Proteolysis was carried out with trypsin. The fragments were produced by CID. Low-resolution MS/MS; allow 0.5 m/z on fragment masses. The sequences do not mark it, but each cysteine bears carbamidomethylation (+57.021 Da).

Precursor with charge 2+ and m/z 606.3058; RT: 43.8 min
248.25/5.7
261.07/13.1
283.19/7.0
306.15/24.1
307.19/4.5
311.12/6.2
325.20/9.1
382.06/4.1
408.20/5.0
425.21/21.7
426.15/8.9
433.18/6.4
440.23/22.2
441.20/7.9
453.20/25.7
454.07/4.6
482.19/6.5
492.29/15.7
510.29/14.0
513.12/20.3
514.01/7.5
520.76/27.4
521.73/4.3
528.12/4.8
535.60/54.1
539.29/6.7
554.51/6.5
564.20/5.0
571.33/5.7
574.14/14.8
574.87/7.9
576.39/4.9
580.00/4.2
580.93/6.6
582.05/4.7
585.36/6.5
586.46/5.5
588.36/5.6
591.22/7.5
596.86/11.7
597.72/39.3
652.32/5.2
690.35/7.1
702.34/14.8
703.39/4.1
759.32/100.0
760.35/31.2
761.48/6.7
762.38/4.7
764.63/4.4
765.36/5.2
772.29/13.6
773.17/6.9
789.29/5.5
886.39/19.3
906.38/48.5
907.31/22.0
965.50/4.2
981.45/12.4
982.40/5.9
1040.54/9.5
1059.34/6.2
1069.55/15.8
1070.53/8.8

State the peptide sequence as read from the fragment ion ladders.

Precursor m/z = 606.3058, charge = 2+, neutral mass = 1210.597 Da.

The y ions, taken from the C-terminus, build up from water plus a proton (19.018):
y ion 325.20: +306.18 = residues not identified by this step
y ion 440.23: +115.03 = D
y ion 702.34: +262.11 = a gap that could be D + F, or D + M(+15.99), or M + M, or V + Y
y ion 759.32: +56.98 = G
y ion 906.38: +147.06 = F
y ion 1069.55: +163.17 = Y
Step from the final y ion to the whole peptide (MH+): 142.05 = perhaps A + A

b ions in order from the N-terminus, measured from a proton (1.007):
b ion 306.15: +305.14 = residues not identified by this step
b ion 453.20: +147.05 = F
b ion 510.29: +57.09 = G
b ion 772.29: +262.00 = a gap that could be D + F, or D + M(+15.99), or M + M, or V + Y
b ion 1059.34: +287.05 = a gap that could be M + R, or T + W
What remains between the final b ion and the whole peptide (MH+, less water)? 134.25 = residues not identified by this step

From b 1059.34, y 325.20 and the neutral mass: 171.93 = a gap that could be A + T, or D + G

The steps fix {142.05}YFG{262.00}D{171.93}{134.25}, where a mass stands for residues that they leave open.

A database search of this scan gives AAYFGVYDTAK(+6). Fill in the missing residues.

AA weighs 142.074, for the gap of 142.05.
VY weighs 262.132, for the gap of 262.00.
TA weighs 172.085, for the gap of 171.93.
K(+6) weighs 134.115, for the gap of 134.25.
The whole peptide comes to 1210.597 Da, against 1210.597 measured.

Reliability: 0.99
Assigned peaks:
759.32: y7
535.60: y9++
906.38: y8
597.72: p-H2O++
760.35: y7 isotope
453.20: b4
306.15: b3
440.23: y4
907.31: y8 isotope
425.21: a4
1069.55: y9
492.29: b5-H2O
702.34: y6
510.29: b5
772.29: b7
325.20: y3
1070.53: y9 isotope
441.20: y4 isotope
591.22: b6-H2O
773.17: b7 isotope
482.19: a5
585.36: y5-H2O
1059.34: b10
454.07: b4 isotope
703.39: y6 isotope